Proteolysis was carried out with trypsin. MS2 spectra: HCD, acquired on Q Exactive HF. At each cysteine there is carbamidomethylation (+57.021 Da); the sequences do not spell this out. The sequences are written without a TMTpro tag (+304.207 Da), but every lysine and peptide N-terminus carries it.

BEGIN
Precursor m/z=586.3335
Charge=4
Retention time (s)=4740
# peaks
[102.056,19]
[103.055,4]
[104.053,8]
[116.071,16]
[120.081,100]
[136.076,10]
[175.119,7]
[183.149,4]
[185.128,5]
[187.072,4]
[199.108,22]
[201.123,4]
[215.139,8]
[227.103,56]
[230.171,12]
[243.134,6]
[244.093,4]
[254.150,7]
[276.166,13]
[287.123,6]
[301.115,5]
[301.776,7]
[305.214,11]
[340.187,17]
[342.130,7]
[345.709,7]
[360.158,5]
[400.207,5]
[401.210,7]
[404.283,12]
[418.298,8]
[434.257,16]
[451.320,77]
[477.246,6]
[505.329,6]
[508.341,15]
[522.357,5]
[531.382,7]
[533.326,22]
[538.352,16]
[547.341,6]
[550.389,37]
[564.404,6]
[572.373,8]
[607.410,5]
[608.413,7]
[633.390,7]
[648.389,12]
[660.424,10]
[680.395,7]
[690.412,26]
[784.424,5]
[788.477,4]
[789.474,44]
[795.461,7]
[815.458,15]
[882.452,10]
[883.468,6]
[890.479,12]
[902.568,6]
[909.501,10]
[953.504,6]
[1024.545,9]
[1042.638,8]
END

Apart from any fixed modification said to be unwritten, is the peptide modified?
None to report.

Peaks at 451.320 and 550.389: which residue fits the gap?
Gap of 99.069 observed, consistent with residue mass 99.068 for valine (V).

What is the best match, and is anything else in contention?
EVFSDAAIELGNELVK, 99%

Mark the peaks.
ion	m/z
imm F	120.081
y1+	451.320
y2+	550.389
b2+	533.326
imm E	102.056
b1+	434.257
intact tag	305.214
b5+	882.452
b3+	680.395
a2+	505.329
int GNE	301.115

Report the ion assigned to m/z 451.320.
The identity of the m/z 451.320 peak is y1+: the last residue (K), charge 1+.

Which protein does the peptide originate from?
Cytokinin riboside 5'-monophosphate phosphoribohydrolase LOG8 (LOG8, Q84MC2), residues 24 to 39; it is shared, with other genes numbering 2.